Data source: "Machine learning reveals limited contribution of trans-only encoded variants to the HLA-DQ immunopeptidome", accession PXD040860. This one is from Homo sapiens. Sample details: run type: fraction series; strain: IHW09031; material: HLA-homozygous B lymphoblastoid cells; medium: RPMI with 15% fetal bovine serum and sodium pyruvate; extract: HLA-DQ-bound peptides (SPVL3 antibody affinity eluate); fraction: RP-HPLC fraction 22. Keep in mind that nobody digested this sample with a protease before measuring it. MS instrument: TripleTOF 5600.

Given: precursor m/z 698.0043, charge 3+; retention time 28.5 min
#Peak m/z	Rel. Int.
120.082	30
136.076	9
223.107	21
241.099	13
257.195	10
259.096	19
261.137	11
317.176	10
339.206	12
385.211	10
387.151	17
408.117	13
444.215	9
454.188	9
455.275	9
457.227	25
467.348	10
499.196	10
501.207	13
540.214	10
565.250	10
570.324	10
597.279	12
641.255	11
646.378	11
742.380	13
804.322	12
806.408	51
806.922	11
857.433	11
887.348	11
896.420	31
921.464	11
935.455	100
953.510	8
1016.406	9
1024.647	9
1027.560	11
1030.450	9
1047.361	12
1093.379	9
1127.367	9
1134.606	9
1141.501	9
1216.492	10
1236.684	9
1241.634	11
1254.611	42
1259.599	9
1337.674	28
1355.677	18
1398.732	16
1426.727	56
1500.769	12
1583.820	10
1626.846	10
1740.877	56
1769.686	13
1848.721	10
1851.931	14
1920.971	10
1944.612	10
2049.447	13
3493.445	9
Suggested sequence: DDRAARLDILDTAGQEEFG
How sure: very likely, 90%
Matched intensity: 45% | Backbone bonds with an ion: 7 of 18 | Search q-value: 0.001 | Protein match: Ras-related protein R-Ras2 (RRAS2, P62070) | Location: 58-76 | Neutral mass: 2090.991 Da
Fragment matches:
120.08 immonium F
223.11 y2
387.15 int. QEE
457.23 b8^2
742.38 b14^2
806.41 b15^2
896.42 b8-17
935.46 b17^2
1337.67 b12-18
1355.68 b12
1398.73 a13
1426.73 b13
1740.88 b16